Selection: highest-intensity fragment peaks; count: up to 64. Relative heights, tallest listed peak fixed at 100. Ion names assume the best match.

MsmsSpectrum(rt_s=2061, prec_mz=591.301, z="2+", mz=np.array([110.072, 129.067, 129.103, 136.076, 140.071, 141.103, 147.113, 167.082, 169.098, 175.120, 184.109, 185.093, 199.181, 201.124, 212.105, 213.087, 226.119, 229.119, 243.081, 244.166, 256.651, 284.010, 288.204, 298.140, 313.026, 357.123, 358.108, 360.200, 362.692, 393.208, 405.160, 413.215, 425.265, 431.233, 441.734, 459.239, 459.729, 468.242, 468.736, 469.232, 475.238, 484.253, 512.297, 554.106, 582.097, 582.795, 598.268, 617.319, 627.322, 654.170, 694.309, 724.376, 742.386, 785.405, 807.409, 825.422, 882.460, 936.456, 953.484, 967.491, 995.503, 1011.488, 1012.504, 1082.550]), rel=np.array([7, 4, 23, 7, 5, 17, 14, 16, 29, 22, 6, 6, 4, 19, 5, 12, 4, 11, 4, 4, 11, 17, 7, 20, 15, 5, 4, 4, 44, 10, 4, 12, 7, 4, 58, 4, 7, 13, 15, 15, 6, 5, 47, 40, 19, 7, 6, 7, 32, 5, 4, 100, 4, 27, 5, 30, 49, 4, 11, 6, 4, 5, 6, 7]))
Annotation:
mz,ion
724.376,y6
512.297,y4
362.692,y6^2
627.322,y5
825.422,y7
175.120,y1
201.124,a2
468.736,y8-17^2
468.242,y8-18^2
213.087,int(PD)
413.215,y7^2
229.119,b2
953.484,y8
110.072,H immonium
582.795,p-17^2
288.204,y2
425.265,y3
185.093,int(PD-28)
807.409,y7-18
936.456,y8-17
Sequences that fit:
1) DLQTPDSHLR, probability 99%
Molecular formula: C49H80N16O18
Monoisotopic mass: 1180.5836 Da
Matched intensity: 44%
Protein match: Pleckstrin homology domain-containing family O member 1 (PLEKHO1, Q53GL0)
Observed mass: 1180.587 Da

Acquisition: The sample derives from Homo sapiens. Fragmented by HCD.